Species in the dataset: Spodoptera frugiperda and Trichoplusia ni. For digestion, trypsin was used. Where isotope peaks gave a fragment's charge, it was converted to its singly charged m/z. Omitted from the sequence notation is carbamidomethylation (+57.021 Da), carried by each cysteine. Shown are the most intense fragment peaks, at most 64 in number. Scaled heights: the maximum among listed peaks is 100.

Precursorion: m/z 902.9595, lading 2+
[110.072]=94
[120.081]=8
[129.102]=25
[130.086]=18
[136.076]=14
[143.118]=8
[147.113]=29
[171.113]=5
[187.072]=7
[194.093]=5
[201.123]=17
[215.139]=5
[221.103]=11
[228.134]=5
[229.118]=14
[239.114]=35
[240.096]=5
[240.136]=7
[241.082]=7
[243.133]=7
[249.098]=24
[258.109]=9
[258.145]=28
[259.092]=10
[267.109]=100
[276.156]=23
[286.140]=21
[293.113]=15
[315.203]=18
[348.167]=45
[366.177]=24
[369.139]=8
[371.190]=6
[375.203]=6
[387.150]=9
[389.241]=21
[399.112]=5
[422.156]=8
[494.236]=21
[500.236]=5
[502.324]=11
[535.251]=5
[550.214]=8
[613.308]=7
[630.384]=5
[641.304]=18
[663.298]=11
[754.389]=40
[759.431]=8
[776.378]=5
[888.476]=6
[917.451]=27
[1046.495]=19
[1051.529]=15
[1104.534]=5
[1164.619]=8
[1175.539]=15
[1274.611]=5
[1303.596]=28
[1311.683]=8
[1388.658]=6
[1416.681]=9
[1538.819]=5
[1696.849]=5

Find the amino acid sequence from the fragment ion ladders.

Neutral mass 1803.904 Da (precursor m/z 902.9595, 2+).

For the y series, read from the C-terminus and start from water plus a proton (19.018):
y1 147.113: +128.095 = K
y2 276.156: +129.043 = E
y3 389.241: +113.085 = L/I
y4 502.324: +113.083 = L/I
y5 630.384: +128.060 = Q
y6 759.431: +129.047 = E
y7 888.476: +129.045 = E
y8 1051.529: +163.053 = Y
y9 1164.619: +113.090 = L/I
y10 1311.683: +147.064 = F
y12 1538.819: +227.136 = a gap, perhaps A + R, or L/I + N, or Q + V
MH+ minus the last y ion: 266.09 = a gap, perhaps E + H

Series: b; read from: N-terminus; start: a proton (1.007):
b2 267.109: +266.102 = a gap, perhaps E + H
b3 366.177: +99.068 = V
b4 494.236: +128.059 = Q
b5 641.304: +147.068 = F
b6 754.389: +113.085 = L/I
b7 917.451: +163.062 = Y
b8 1046.495: +129.044 = E
b9 1175.539: +129.044 = E
b10 1303.596: +128.057 = Q
b11 1416.681: +113.085 = L/I
From the final b ion to the whole peptide (MH+ minus water): 370.22 = a gap, not read here

Sequence with mass gaps: [266.102]VQFLYEEQLLEK. L stands for leucine or isoleucine, which have the same mass.

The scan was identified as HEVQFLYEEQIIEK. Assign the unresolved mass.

The gap of 266.102 is HE, calculated 266.102.
Total: 1803.904 Da calculated, 1803.904 Da from the precursor.

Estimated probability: 0.99
Peak annotations:
mz,ion
147.113,y(1)
276.156,y(2)
389.241,y(3)
502.324,y(4)
630.384,y(5)
759.431,y(6)
888.476,y(7)
1051.529,y(8)
1164.619,y(9)
1311.683,y(10)
1538.819,y(12)
267.109,b(2)
366.177,b(3)
494.236,b(4)
641.304,b(5)
754.389,b(6)
917.451,b(7)
1046.495,b(8)
1175.539,b(9)
1303.596,b(10)
1416.681,b(11)
129.102,y(1)-H2O
130.086,y(1)-NH3
258.145,y(2)-H2O
249.098,b(2)-H2O
348.167,b(3)-H2O
239.114,a(2)
613.308,a(5)
201.123,int. EV-CO
215.139,int. IE-CO
228.134,int. VQ
229.118,int. EV
240.096,int. EQ-H2O
241.082,int. EE-H2O
243.133,int. IE
258.109,int. EQ
259.092,int. EE
293.113,int. YE
369.139,int. EEQ-H2O
375.203,int. VQF
387.150,int. EEQ
422.156,int. YEE
500.236,int. EEQI
550.214,int. YEEQ
110.072,H immonium
120.081,F immonium
136.076,Y immonium